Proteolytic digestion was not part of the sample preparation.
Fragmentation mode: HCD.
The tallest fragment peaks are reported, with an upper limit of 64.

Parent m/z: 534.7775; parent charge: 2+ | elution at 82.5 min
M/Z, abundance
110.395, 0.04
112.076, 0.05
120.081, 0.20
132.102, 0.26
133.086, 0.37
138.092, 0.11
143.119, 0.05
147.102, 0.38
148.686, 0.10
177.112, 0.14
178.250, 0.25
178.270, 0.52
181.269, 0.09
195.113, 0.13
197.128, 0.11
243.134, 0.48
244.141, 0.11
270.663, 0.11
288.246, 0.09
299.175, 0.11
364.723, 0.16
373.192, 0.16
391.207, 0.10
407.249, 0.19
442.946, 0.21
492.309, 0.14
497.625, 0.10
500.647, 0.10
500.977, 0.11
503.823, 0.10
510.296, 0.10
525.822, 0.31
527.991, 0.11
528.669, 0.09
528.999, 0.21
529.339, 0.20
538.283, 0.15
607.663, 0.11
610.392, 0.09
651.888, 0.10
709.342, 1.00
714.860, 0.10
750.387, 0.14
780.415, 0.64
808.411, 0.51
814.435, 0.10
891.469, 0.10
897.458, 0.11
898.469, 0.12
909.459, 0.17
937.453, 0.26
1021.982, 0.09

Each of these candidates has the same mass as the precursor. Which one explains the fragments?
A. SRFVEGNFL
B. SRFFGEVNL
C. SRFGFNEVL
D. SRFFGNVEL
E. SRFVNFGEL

D fits best.

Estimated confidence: confident
Fragment assignments: {"120.081": "F immonium", "132.102": "y1", "243.134": "y2-H2O", "244.141": "b2", "391.207": "b3", "538.283": "b4", "709.342": "b6", "780.415": "a7", "808.411": "b7", "909.459": "a8", "937.453": "b8"}